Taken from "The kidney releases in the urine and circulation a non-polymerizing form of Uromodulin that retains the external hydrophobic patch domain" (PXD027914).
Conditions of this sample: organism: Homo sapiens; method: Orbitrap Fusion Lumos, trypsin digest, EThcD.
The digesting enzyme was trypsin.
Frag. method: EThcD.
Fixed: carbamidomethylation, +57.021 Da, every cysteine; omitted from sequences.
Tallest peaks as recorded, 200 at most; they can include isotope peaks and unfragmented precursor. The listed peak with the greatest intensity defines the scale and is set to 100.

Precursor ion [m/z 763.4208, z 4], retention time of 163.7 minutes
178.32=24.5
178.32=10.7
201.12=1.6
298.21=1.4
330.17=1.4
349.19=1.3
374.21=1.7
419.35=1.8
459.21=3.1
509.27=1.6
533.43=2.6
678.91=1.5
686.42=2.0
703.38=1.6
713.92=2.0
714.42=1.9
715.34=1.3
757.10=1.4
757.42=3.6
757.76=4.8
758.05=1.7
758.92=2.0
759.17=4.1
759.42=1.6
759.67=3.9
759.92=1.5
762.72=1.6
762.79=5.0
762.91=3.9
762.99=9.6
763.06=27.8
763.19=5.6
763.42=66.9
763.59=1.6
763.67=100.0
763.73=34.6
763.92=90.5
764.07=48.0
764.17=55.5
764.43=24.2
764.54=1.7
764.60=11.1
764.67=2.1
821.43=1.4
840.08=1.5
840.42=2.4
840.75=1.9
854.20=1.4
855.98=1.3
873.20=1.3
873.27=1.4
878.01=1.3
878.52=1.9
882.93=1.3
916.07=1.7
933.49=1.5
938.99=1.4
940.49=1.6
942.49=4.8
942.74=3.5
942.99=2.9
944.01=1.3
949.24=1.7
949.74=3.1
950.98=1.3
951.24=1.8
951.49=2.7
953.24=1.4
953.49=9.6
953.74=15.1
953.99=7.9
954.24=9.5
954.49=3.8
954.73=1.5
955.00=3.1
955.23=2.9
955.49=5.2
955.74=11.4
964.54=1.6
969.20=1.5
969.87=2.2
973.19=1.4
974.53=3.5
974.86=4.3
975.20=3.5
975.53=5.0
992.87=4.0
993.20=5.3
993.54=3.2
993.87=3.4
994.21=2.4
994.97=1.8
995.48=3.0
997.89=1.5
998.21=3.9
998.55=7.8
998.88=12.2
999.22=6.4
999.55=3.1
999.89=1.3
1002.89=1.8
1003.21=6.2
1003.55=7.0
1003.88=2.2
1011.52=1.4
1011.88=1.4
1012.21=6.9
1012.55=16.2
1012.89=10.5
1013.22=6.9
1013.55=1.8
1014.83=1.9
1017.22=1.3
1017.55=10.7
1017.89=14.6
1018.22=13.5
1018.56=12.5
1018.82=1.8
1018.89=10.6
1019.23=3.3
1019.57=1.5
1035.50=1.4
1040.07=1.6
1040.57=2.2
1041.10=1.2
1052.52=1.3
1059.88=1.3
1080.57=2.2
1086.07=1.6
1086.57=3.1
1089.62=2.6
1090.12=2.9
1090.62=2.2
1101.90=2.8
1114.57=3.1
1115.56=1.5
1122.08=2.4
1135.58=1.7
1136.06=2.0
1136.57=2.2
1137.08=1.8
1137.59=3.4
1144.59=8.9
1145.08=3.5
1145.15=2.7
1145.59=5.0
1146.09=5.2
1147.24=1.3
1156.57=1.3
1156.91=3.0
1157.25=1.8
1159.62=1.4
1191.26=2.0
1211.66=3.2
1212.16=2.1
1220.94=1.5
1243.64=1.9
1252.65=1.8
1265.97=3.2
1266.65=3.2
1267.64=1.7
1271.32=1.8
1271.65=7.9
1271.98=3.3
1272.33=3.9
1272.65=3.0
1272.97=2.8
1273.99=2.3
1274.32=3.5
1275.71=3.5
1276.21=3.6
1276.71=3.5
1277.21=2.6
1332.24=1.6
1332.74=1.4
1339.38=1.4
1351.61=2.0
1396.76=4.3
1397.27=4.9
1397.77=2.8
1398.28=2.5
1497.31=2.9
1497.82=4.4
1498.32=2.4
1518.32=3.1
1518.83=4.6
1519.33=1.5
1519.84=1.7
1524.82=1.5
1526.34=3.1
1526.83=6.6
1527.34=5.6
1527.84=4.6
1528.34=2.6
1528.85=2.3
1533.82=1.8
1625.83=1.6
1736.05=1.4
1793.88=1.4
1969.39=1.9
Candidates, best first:
1. EGVQCLIGNGVVVAPDALLREITKLEEK (0.90)
Molecular formula: C133H228N36O43S; Calculated mass: 3049.6482 Da; Residues the ladder does not order: G2-G8, N9-V11, V13-D16, L18-R20, E21-I22, E27-K28
Explained peaks: y6 2+ at 374.21 | y11 2+ at 686.42 | z12 2+ at 713.92 | z12 2+ iso1 at 714.42 | p-H2O 4+ at 758.92 | p-NH3 4+ at 759.17 | p-NH3 4+ iso1 at 759.42 | p-NH3 4+ iso2 at 759.67 | p-NH3 4+ iso3 at 759.92 | p 4+ at 763.42 | p 4+ iso1 at 763.67 | p 4+ iso2 at 763.92 | p 4+ iso3 at 764.17 | z27 3+ at 969.20 | y27 3+ at 974.53 | y27 3+ iso1 at 974.86 | y27 3+ iso2 at 975.20 | y27 3+ iso3 at 975.53 | p 3+ at 1017.55 | p 3+ iso1 at 1017.89 | p 3+ iso2 at 1018.22 | p 3+ iso3 at 1018.56 | c20 2+ at 1040.07 | c20 2+ iso1 at 1040.57 | z20 2+ at 1089.62 | z20 2+ iso1 at 1090.12 | z20 2+ iso2 at 1090.62 | c11 at 1144.59 | c11 iso1 at 1145.59 | c23 2+ at 1211.66 | c23 2+ iso1 at 1212.16 | c12 at 1243.64 | c24 2+ at 1275.71 | c24 2+ iso1 at 1276.21 | c24 2+ iso2 at 1276.71 | c24 2+ iso3 at 1277.21 | c25 2+ at 1332.24 | c25 2+ iso1 at 1332.74 | c26 2+ at 1396.76 | c26 2+ iso1 at 1397.27 | c26 2+ iso2 at 1397.77 | c26 2+ iso3 at 1398.28 | c16 at 1625.83